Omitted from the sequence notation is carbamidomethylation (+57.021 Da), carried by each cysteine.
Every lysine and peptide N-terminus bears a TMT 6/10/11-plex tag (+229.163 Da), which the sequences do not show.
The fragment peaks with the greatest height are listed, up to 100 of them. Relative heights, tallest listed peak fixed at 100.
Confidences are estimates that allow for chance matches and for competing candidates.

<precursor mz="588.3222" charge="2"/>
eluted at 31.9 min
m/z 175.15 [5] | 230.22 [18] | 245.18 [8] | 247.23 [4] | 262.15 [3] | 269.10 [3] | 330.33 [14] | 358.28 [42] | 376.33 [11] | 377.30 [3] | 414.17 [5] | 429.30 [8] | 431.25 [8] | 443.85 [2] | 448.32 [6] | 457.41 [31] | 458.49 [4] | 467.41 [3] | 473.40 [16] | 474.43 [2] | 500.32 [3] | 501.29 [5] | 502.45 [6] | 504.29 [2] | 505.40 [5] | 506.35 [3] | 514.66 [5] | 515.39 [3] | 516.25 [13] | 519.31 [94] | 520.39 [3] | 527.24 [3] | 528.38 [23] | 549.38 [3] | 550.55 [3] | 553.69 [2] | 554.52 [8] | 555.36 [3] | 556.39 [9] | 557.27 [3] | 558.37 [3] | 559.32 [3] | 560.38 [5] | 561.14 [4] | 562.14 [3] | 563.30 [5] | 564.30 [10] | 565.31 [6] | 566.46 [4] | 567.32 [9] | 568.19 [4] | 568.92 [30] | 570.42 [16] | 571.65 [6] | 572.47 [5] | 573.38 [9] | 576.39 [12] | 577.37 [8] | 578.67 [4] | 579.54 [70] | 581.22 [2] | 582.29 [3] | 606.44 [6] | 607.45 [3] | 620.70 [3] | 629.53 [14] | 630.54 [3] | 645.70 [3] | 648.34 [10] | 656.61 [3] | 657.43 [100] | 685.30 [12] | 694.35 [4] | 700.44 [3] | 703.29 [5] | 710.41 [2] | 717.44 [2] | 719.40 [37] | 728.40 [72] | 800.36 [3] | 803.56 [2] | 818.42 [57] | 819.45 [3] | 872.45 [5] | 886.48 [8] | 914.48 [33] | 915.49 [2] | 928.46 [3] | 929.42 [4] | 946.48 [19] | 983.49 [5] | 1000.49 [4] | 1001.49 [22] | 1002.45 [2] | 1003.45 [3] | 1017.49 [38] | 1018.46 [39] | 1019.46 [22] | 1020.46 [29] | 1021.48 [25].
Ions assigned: {"y1": 175.15, "y2": 262.15, "y3": 448.32, "y4": 519.31, "y5": 648.34, "y6": 719.40, "y7": 818.42, "b1": 358.28, "b2": 457.41, "b3": 528.38, "b4": 657.43, "b5": 728.40, "b6": 914.48, "b7": 1001.49, "y2-NH3": 245.18, "y3-NH3": 431.25, "y4-H2O": 501.29, "b5-H2O": 710.41, "b7-H2O": 983.49, "a1": 330.33, "a2": 429.30, "a3": 500.32, "parent-H2O 2+": 579.54, "b2 isotope": 458.49, "y4 isotope": 520.39, "y7 isotope": 819.45, "b6 isotope": 915.49, "b7 isotope": 1002.45}
Leading candidate: QVAEAWSR [high]
Calculated mass: 1174.6298 Da
Intensity explained: 55%
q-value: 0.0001
Protein match: Prolyl 3-hydroxylase OGFOD1 (OGFOD1, Q8N543)
Position in protein: 38-45
Taxon: Homo sapiens
Measured neutral mass: 1174.630 Da
Order not shown by the fragments: none

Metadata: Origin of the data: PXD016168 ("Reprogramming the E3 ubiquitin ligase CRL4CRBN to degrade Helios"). The analysed material came from Homo sapiens. Experimental condition: run type: fraction series; strain: Jurkat; material: cells; health: T-cell acute lymphoblastic leukemia cell line; time: 4 hours; tmt channels: vehicle (DMSO) x3, ALV1 1 µM, ALV2 1 µM; fraction: 6. enzyme=trypsin. The fragmentation method was CID, and the measurements were made on Orbitrap Fusion Lumos. MS2 resolution: low (0.5 m/z tolerance).